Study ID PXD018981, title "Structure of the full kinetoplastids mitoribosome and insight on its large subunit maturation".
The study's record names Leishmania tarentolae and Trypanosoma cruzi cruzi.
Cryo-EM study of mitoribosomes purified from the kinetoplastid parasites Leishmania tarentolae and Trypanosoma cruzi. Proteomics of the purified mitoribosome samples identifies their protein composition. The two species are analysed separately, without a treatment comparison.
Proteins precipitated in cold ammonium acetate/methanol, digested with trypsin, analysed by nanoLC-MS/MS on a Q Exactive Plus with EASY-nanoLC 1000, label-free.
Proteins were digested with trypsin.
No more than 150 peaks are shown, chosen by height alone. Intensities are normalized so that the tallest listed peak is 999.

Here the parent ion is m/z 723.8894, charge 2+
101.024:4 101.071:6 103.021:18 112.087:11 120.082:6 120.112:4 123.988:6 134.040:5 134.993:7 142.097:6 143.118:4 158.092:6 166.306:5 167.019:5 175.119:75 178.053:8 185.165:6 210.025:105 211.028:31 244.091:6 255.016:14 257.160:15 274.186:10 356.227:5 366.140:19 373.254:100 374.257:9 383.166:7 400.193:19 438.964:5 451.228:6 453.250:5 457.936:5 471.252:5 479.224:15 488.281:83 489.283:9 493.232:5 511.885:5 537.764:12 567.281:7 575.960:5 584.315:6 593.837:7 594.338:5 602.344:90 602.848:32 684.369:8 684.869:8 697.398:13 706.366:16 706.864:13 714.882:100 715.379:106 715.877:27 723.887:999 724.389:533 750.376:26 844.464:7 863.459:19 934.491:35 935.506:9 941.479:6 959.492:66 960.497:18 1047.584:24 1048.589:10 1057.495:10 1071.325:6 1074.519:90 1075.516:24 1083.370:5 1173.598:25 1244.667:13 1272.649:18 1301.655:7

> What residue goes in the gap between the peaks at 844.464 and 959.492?
Here the gap is 115.028, a match for aspartate (D) with its residue mass of 115.027.

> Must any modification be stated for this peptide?
No.

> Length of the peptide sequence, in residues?
12 residues in total.

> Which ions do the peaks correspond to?
a1 (101.071); Imm-R-NH3 (112.087); Imm-F (120.082); y1-NH3 (158.092); y1 (175.119); b2 (244.091); y2-NH3 (257.160); y2 (274.186); y3-NH3 (356.227); y3 (373.254); y3 13C (374.257); b3-NH3 (383.166); b3 (400.193); y4-NH3 (471.252); y4 (488.281); y4 13C (489.283); b9 2+ (537.764); b5-NH3 (567.281); b5 (584.315); y10-NH3 2+ (593.837); y10-NH3 2+ 13C (594.338); y10 2+ (602.344); y10 2+ 13C (602.848); b6 (697.398); p-H2O 2+ (714.882); p-NH3 2+ (715.379); p-NH3 2+ 13C (715.877); p 2+ (723.887); p 2+ 13C (724.389); y6 (750.376); b7 (844.464); y7 (863.459); y8 (934.491); b8-H2O (941.479); b8 (959.492); b8 13C (960.497); y9 (1047.584); y9 13C (1048.589); b9-NH3 (1057.495); b9 (1074.519); b9 13C (1075.516); a11 (1244.667); b11 (1272.649)

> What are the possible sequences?
  QDRLAIFDDVVR: almost certain, 99%

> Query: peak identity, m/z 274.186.
At m/z 274.186: y2, corresponding to the last 2 residues (VR), charge 1+.

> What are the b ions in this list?
b2, b3, b5, b6, b7, b8, b9 and b11.